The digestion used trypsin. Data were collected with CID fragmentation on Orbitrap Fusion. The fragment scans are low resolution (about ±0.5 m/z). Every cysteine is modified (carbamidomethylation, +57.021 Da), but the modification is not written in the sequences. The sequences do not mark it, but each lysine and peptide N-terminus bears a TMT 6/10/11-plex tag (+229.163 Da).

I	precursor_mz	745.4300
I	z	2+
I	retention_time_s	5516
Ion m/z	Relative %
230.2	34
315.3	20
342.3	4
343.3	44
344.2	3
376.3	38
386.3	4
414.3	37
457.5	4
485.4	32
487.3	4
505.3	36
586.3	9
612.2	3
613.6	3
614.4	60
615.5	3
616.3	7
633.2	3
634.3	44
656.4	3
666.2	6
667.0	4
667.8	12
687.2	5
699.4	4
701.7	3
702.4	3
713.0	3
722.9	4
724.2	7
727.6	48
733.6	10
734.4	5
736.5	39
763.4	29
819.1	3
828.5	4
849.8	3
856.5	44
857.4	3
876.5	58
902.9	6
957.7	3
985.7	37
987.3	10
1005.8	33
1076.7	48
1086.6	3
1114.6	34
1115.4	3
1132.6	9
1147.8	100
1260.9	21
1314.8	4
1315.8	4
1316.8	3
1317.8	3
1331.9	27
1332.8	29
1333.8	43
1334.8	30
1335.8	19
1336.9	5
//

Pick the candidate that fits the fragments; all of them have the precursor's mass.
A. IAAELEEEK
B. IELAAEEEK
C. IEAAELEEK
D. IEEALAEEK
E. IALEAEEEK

Candidate A: IAAELEEEK.

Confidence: firm, 99%
Annotation:
* 376.3 = y1
* 505.3 = y2
* 634.3 = y3
* 763.4 = y4
* 876.5 = y5
* 1076.7 = y7
* 1147.8 = y8
* 343.3 = b1
* 414.3 = b2
* 485.4 = b3
* 614.4 = b4
* 727.6 = b5
* 856.5 = b6
* 985.7 = b7
* 1114.6 = b8
* 487.3 = y2-H2O
* 616.3 = y3-H2O
* 315.3 = a1
* 386.3 = a2
* 457.5 = a3
* 828.5 = a6
* 957.7 = a7
* 1086.6 = a8
* 736.5 = precursor-H2O++
* 615.5 = b4 M+1
* 857.4 = b6 M+1
* 1115.4 = b8 M+1